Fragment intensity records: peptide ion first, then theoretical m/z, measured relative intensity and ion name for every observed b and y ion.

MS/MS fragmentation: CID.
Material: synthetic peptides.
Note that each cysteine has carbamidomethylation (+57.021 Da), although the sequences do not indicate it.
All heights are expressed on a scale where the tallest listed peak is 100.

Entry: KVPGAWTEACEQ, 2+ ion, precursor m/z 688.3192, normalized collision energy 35
```
228.171 [9] "b2";
276.119 [3] "y2";
325.223 [1] "b3";
382.245 [1] "b4";
435.229 [1] "b8++";
436.150 [8] "y3";
453.282 [7] "b5";
507.187 [6] "y4";
615.285 [27] "b11++";
636.229 [5] "y5";
639.361 [15] "b6";
737.277 [13] "y6";
740.409 [5] "b7";
869.452 [13] "b8";
923.356 [14] "y7";
940.489 [10] "b9";
994.393 [1] "y8";
1051.415 [1] "y9";
1100.519 [14] "b10";
1148.468 [100] "y10";
1229.562 [26] "b11";
1247.536 [1] "y11"
```

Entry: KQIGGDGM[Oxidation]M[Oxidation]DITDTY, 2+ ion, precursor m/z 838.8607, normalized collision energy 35
```
257.161 [1] "b2";
283.129 [8] "y2";
370.245 [7] "b3";
398.156 [5] "y3";
402.189 [1] "b8++";
427.266 [3] "b4";
475.707 [1] "b9++";
484.288 [2] "b5";
499.203 [12] "y4";
533.221 [1] "b10++";
589.763 [6] "b11++";
599.315 [13] "b6";
612.288 [5] "y5";
640.286 [17] "b12++";
656.336 [5] "b7";
697.800 [26] "b13++";
727.314 [2] "y6";
748.324 [100] "b14++";
803.372 [9] "b8";
874.350 [2] "y7";
950.407 [7] "b9";
1021.385 [1] "y8";
1065.434 [8] "b10";
1078.407 [7] "y9";
1178.518 [59] "b11";
1193.434 [2] "y10";
1250.455 [3] "y11";
1279.566 [25] "b12";
1307.477 [15] "y12";
1394.593 [14] "b13";
1420.561 [4] "y13";
1495.640 [1] "b14"
```

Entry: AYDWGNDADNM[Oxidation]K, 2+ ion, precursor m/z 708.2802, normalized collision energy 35
```
235.108 [8] "b2";
294.148 [4] "y2";
350.135 [24] "b3";
355.145 [1] "y6++";
408.191 [17] "y3";
412.166 [1] "y7++";
440.677 [1] "y8++";
523.218 [22] "y4";
533.717 [29] "y9++";
536.214 [20] "b4";
591.230 [59] "y10++";
593.235 [16] "b5";
594.255 [21] "y5";
672.762 [12] "y11++";
822.305 [10] "b7";
823.325 [21] "y7";
880.346 [100] "y8";
893.342 [9] "b8";
1008.369 [18] "b9";
1066.426 [52] "y9";
1122.412 [4] "b10";
1181.453 [39] "y10";
1269.448 [5] "b11"
```

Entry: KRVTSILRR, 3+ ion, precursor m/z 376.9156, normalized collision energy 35
```
143.105 [1] "b2++";
166.114 [1] "y2++";
175.119 [100] "y1";
222.656 [15] "y3++";
243.163 [2] "b4++";
279.198 [10] "y4++";
285.203 [12] "b2";
286.679 [5] "b5++";
322.714 [12] "y5++";
331.220 [17] "y2";
343.221 [10] "b6++";
373.238 [1] "y6++";
384.272 [13] "b3";
399.763 [6] "b7++";
422.772 [85] "y7++";
444.304 [36] "y3";
477.814 [84] "b8++";
485.319 [5] "b4";
500.822 [8] "y8++";
557.388 [12] "y4";
572.352 [6] "b5";
644.420 [1] "y5";
685.436 [12] "b6";
745.468 [1] "y6";
798.520 [9] "b7";
844.536 [1] "y7"
```

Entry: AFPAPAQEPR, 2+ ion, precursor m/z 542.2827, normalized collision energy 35
```
175.119 [1] "y1";
219.113 [1] "b2";
272.172 [1] "y2";
316.166 [1] "b3";
349.185 [3] "y6++";
384.704 [1] "y7++";
387.203 [3] "b4";
401.214 [1] "y3";
433.230 [100] "y8++";
484.255 [1] "b5";
506.764 [1] "y9++";
529.273 [1] "y4";
555.293 [1] "b6";
600.310 [1] "y5";
683.351 [1] "b7";
697.363 [12] "y6";
768.400 [1] "y7";
812.394 [1] "b8";
865.453 [6] "y8";
909.446 [1] "b9";
1012.521 [1] "y9"
```

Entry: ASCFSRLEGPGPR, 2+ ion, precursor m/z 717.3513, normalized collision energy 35
```
272.172 [2] "y2";
319.107 [2] "b3";
329.193 [2] "y3";
355.158 [1] "b6++";
363.201 [1] "y7++";
426.246 [8] "y4";
441.251 [2] "y8++";
466.175 [12] "b4";
476.221 [2] "b8++";
483.267 [85] "y5";
553.208 [4] "b5";
553.258 [4] "b10++";
558.301 [5] "y10++";
612.310 [13] "y6";
630.296 [10] "b12++";
638.317 [5] "y11++";
681.833 [6] "y12++";
709.309 [18] "b6";
725.394 [13] "y7";
822.393 [6] "b7";
881.495 [1] "y8";
951.435 [100] "b8";
968.527 [1] "y9";
1008.457 [14] "b9";
1105.510 [2] "b10";
1115.596 [1] "y10";
1162.531 [5] "b11";
1259.584 [4] "b12"
```

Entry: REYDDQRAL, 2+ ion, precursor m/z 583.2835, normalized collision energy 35
```
203.139 [1] "y2";
244.153 [1] "y4++";
286.151 [1] "b2";
340.138 [1] "b5++";
359.180 [1] "y6++";
359.240 [1] "y3";
404.167 [1] "b6++";
449.214 [1] "b3";
482.218 [11] "b7++";
487.299 [100] "y4";
505.233 [1] "y8++";
517.736 [5] "b8++";
564.241 [24] "b4";
602.326 [14] "y5";
679.268 [83] "b5";
717.353 [1] "y6";
807.327 [1] "b6";
880.416 [2] "y7";
963.428 [1] "b7";
1009.458 [1] "y8"
```

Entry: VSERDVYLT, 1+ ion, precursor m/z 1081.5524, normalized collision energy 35
```
316.150 [1] "b3";
396.213 [1] "y3";
472.251 [6] "b4";
495.281 [1] "y4";
587.278 [17] "b5";
610.308 [1] "y5";
686.347 [4] "b6";
766.409 [23] "y6";
849.410 [11] "b7";
895.452 [3] "y7";
962.494 [100] "b8";
982.484 [1] "y8"
```

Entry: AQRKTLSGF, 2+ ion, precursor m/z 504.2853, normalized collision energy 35
```
166.086 [52] "y1";
200.103 [13] "b2";
223.108 [30] "y2";
293.177 [4] "b5++";
310.140 [30] "y3";
326.687 [7] "y6++";
349.719 [23] "b6++";
356.204 [33] "b3";
393.235 [44] "b7++";
421.746 [63] "b8++";
423.224 [17] "y4";
468.767 [22] "y8++";
484.299 [49] "b4";
524.271 [6] "y5";
585.347 [26] "b5";
652.366 [17] "y6";
698.431 [100] "b6";
785.463 [10] "b7";
808.468 [17] "y7";
842.484 [12] "b8"
```

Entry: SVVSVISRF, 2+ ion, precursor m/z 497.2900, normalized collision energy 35
```
166.086 [29] "y1";
187.108 [9] "b2";
286.176 [8] "b3";
311.190 [1] "y5++";
322.187 [14] "y2";
373.208 [4] "b4";
404.240 [11] "y7++";
409.219 [17] "y3";
414.751 [37] "b8++";
453.774 [1] "y8++";
472.277 [18] "b5";
522.303 [52] "y4";
585.361 [10] "b6";
621.372 [6] "y5";
672.393 [11] "b7";
708.404 [19] "y6";
807.472 [19] "y7";
828.494 [100] "b8";
906.541 [1] "y8"
```